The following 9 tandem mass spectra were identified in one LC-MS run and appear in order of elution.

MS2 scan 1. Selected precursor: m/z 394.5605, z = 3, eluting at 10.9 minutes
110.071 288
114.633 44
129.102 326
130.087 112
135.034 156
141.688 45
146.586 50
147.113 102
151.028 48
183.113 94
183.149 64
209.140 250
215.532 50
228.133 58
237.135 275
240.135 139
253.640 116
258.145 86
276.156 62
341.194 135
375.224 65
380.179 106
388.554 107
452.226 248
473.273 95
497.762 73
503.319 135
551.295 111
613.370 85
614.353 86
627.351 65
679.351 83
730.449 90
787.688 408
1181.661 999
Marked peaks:
imm. H: 110.071
y1-H2O: 129.102
y1-NH3: 130.087
y1: 147.113
a2: 209.140
int QV: 228.133
b2: 237.135
y2-H2O: 258.145
y2: 276.156
y3: 375.224
prec-H2O+++: 388.554
b4: 452.226
y8++: 473.273
y4: 503.319
b5: 551.295
y5-H2O: 613.370
y5-NH3: 614.353
b6: 679.351
y6: 730.449
prec: 1181.661
Candidates, best first:
1. HVSQVQKVEK: confident, 99%

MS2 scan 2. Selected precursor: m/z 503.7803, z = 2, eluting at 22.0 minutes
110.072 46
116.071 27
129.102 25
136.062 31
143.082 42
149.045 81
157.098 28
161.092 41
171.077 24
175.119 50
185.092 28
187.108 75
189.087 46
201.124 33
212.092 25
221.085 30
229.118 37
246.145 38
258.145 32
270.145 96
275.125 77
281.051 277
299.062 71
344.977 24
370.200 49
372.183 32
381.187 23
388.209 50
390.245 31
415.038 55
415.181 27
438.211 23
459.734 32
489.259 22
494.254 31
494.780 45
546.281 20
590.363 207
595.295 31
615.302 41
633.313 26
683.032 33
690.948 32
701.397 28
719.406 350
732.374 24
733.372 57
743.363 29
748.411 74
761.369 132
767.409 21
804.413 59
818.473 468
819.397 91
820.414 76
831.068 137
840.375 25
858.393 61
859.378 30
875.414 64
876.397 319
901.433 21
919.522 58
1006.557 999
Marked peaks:
a2: 161.092
b2-H2O: 171.077
y1: 175.119
b2: 189.087
b3-H2O: 270.145
y3: 390.245
prec-H2O++: 494.780
y5: 590.363
y6-H2O: 701.397
y6: 719.406
y7: 818.473
y8: 919.522
prec: 1006.557
Candidates, best first:
1. STVESLSKR: confident, 99%
Likely interfering peptide: HHITGSQNI (2+), giving y2 246.145, b2 275.125, b3 388.209, b4 489.259, b5 546.281, b6 633.313, b7 761.369, b8 875.414

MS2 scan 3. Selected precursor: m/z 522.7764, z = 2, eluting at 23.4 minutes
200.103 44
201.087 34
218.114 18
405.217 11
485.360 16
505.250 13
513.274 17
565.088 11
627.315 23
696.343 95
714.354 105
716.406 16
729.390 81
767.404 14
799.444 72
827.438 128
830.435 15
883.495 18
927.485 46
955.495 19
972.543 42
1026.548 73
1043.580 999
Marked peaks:
y2-H2O: 200.103
y2-NH3: 201.087
y2: 218.114
b8-H2O++: 405.217
b7-H2O: 696.343
b7: 714.354
a8: 799.444
b8: 827.438
b9: 955.495
Candidates, best first:
1. RPSGTQSIQA: probable, 90%

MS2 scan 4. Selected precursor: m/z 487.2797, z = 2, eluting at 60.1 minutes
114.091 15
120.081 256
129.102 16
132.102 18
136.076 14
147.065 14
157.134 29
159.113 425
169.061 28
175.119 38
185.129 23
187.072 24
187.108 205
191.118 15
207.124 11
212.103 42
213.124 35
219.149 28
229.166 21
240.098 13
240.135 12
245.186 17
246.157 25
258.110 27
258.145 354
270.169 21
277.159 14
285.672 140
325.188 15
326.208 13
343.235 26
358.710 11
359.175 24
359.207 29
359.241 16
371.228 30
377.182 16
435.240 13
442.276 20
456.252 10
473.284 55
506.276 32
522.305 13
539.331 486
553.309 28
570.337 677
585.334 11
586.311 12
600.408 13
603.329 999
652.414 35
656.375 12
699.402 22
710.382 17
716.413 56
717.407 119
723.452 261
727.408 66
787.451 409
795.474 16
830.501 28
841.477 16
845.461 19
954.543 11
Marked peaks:
int AL-CO: 157.134
a2: 159.113
y1: 175.119
int AL: 185.129
b2: 187.108
b3-H2O: 240.135
b3: 258.145
a4: 343.235
y6++: 358.710
b4: 371.228
y3: 435.240
y4-CH4SO: 442.276
y4: 506.276
y5-CH4SO: 539.331
y5: 603.329
y6-CH4SO: 652.414
y6: 716.413
y7-CH4SO: 723.452
y7: 787.451
Candidates, best first:
1. SVALPAIM(+15.99)R: confident, 99%
Likely interfering peptide: EGAFPNLAR (2+), giving b2 187.072, y2 246.157, b3 258.110, y3 359.241, y4 473.284, y5 570.337, y6 717.407, y8 845.461

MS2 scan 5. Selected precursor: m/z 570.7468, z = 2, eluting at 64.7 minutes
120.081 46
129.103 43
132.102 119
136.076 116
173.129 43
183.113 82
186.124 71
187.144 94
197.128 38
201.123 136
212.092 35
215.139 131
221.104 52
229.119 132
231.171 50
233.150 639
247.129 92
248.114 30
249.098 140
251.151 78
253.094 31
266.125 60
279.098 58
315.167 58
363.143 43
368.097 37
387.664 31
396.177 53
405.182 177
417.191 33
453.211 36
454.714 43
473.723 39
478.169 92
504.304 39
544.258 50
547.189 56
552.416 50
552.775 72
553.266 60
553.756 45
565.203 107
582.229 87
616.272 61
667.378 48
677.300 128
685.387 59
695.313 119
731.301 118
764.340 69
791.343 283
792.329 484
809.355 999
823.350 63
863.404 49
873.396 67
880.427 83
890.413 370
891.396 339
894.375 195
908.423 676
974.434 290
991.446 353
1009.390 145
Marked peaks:
y1: 132.102
imm. Y: 136.076
y2-H2O: 229.119
y2: 247.129
b2: 251.151
b4: 453.211
b5: 616.272
b6: 731.301
b8: 1009.390
Candidates, best first:
1. LHDSYDYDL: probable, 90%

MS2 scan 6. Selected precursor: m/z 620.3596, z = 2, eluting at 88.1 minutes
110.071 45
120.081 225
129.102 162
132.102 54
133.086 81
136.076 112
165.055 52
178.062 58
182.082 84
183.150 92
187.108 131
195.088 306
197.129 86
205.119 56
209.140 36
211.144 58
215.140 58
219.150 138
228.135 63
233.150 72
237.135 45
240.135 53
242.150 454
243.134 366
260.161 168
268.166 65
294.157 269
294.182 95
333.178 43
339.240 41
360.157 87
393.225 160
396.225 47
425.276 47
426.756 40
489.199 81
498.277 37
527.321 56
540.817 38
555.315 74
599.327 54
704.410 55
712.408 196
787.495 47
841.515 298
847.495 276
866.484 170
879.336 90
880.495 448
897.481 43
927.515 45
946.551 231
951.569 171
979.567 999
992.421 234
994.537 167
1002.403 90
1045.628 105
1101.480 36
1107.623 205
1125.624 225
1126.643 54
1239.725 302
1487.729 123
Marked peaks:
imm. H: 110.071
imm. F: 120.081
b2: 195.088
b3: 294.157
y2: 294.182
b4: 393.225
b7: 704.410
y7: 847.495
y9: 1045.628
Candidates, best first:
1. GHVVPTILEKF: confident, 99%

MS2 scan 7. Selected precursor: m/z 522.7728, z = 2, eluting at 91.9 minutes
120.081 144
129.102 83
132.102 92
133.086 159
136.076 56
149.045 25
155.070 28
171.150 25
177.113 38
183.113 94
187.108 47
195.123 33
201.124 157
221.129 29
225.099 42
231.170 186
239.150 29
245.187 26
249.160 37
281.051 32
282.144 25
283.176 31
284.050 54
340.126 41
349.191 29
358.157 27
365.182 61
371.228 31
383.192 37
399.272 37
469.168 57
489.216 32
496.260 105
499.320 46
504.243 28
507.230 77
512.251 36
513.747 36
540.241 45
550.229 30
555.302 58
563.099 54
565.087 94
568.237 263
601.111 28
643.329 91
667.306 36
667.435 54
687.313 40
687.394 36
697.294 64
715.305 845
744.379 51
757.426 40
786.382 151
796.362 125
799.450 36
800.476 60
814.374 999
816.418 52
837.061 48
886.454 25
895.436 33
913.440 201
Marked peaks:
imm. F: 120.081
y1: 132.102
b2: 225.099
y2: 231.170
b3: 340.126
b6++: 358.157
b4: 469.168
a5: 540.241
b5-H2O: 550.229
b5: 568.237
a6: 687.313
b6-H2O: 697.294
b6: 715.305
a7: 786.382
b7-H2O: 796.362
b7: 814.374
b8-H2O: 895.436
b8: 913.440
Candidates, best first:
1. SHDEVFVVL: confident, 99%

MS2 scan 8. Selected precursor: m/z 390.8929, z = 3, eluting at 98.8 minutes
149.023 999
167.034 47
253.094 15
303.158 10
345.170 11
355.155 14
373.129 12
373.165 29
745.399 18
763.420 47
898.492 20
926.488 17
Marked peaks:
b2: 253.094
b6-H2O: 745.399
b6: 763.420
a7: 898.492
b7: 926.488
Candidates, best first:
1. DHQLLRYLL: probable, 90%

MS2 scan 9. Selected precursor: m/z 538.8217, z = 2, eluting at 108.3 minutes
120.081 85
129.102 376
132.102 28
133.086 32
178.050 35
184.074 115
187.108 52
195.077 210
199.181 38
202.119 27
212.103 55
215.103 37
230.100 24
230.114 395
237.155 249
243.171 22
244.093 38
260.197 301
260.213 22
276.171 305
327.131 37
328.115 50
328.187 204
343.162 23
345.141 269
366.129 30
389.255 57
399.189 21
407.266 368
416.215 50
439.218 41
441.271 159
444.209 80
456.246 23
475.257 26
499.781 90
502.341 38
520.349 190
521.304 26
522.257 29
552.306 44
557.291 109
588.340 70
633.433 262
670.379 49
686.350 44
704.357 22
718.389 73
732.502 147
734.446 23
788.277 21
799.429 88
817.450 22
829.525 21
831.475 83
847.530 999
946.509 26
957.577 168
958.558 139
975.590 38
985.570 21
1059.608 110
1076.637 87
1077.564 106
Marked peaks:
imm. F: 120.081
y1: 132.102
int DV-CO: 187.108
a2: 202.119
b2-H2O: 212.103
int DV: 215.103
b2: 230.114
y2-NH3: 243.171
int QD: 244.093
y2: 260.197
int FK: 276.171
b3-H2O: 327.131
b3-NH3: 328.115
int DVL: 328.187
int QDV: 343.162
b3: 345.141
y3-H2O: 389.255
y3: 407.266
a4: 416.215
int DVLI: 441.271
b4: 444.209
int QDVL: 456.246
y4-H2O: 502.341
y4: 520.349
b5: 557.291
y5: 633.433
b6: 670.379
y6: 732.502
b7-H2O: 799.429
b7: 817.450
y7-H2O: 829.525
y7: 847.530
y8-H2O: 957.577
y8-NH3: 958.558
y8: 975.590
prec: 1076.637
Candidates, best first:
1. TQDVLIFKL: confident, 99%

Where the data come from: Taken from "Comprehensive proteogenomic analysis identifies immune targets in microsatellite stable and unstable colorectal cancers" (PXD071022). The sample analysed here came from Homo sapiens. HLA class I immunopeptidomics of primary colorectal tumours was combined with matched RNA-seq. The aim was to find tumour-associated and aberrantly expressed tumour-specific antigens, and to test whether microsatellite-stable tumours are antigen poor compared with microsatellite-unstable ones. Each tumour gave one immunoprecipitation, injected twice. Sample details: material: primary tumor tissue (colon); clinical group: colorectal adenocarcinoma; extract: HLA class I peptides (W6/32 immunoprecipitation). Enzyme field: none; sample not digested. Spectra from Orbitrap Ascend.